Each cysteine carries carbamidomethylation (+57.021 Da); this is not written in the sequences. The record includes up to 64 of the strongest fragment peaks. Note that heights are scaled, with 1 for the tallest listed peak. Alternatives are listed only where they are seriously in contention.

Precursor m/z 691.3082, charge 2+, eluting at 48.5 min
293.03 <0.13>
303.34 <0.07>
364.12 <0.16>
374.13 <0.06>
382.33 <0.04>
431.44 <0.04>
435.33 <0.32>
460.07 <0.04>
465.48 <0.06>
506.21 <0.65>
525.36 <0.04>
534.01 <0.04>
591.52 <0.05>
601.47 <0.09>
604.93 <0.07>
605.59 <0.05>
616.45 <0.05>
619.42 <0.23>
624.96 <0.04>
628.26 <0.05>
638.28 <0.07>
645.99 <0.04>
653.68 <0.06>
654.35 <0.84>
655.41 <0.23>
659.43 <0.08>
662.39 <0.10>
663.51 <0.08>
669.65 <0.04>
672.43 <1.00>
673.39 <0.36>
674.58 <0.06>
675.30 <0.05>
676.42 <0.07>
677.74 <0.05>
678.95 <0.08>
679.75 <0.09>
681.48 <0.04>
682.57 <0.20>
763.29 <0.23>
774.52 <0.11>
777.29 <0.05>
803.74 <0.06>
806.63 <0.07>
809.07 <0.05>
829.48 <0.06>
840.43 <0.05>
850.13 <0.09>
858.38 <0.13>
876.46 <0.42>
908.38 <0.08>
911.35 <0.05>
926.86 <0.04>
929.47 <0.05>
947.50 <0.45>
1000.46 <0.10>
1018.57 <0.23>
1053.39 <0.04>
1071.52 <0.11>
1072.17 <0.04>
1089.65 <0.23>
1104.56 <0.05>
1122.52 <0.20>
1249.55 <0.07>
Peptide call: STAPDFASVAAACN [firm, 99%]
Modifications: only the fixed ones; Molecular formula: C57H88N16O22S; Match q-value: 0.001
What each peak is: 293.03 = y2, 364.12 = y3, 435.33 = y4, 506.21 = y5, 601.47 = b6-H2O, 619.42 = b6, 662.39 = a7, 672.43 = b7-H2O, 673.39 = b7-H2O isotope, 675.30 = y7-NH3, 682.57 = precursor-H2O++, 763.29 = y8, 777.29 = b8, 858.38 = b9-H2O, 876.46 = b9, 929.47 = b10-H2O, 947.50 = b10, 1000.46 = b11-H2O, 1018.57 = b11, 1071.52 = b12-H2O, 1089.65 = b12, 1104.56 = y11-H2O, 1122.52 = y11, 1249.55 = b13

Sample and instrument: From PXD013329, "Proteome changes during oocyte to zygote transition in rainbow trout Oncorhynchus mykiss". The origin of the sample is Oncorhynchus mykiss. Sample details: material: egg; extract: 1% SDS lysate, in-gel trypsin digest. Protein cleavage by trypsin. Note that the data were acquired on LTQ Orbitrap Elite with CID fragmentation. Fragments were measured at unit resolution, so match them within 0.5 m/z.